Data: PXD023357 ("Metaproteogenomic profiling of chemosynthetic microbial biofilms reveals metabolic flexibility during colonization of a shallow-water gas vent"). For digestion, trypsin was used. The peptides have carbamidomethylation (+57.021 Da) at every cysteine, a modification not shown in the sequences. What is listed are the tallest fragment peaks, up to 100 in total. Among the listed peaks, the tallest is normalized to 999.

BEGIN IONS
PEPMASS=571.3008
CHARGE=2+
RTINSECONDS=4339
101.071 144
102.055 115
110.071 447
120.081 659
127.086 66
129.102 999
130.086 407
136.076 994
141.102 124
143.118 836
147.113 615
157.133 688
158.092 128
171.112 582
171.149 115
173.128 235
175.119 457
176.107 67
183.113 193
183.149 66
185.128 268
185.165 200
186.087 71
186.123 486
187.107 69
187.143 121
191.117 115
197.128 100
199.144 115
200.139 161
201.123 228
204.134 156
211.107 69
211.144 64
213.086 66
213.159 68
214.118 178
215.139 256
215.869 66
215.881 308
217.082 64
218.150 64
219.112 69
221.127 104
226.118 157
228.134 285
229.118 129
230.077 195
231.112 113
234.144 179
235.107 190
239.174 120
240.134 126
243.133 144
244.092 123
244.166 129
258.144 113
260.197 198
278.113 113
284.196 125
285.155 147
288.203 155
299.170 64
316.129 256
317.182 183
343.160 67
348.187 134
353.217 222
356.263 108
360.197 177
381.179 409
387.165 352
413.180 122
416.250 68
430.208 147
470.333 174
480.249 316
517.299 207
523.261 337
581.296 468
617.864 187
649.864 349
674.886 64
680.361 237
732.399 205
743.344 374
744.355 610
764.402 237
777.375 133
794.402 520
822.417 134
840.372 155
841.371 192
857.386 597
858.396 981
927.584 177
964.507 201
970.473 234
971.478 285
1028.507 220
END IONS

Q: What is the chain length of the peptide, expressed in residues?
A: The peptide is 10 residues long.

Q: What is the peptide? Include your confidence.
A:
* LGINYTVM(+15.99)SK, probability 99%

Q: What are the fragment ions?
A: 129.102: y1-H2O, 130.086: y1-NH3, 136.076: Imm-Y, 143.118: a2, 147.113: y1, 171.112: b2, 234.144: y2, 284.196: b3, 285.155: int(GIN), 317.182: y3-CH4SO, 381.179: y3, 416.250: y4-CH4SO, 480.249: y4, 517.299: y5-CH4SO, 581.296: y5, 680.361: y6-CH4SO, 744.355: y6, 794.402: y7-CH4SO, 841.371: y7-NH3, 858.396: y7, 964.507: y9-CH4SO, 971.478: y8, 1028.507: y9

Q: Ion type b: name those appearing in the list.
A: b2 and b3.

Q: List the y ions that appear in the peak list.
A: y1, y2, y3, y4, y5, y6, y7, y8 and y9.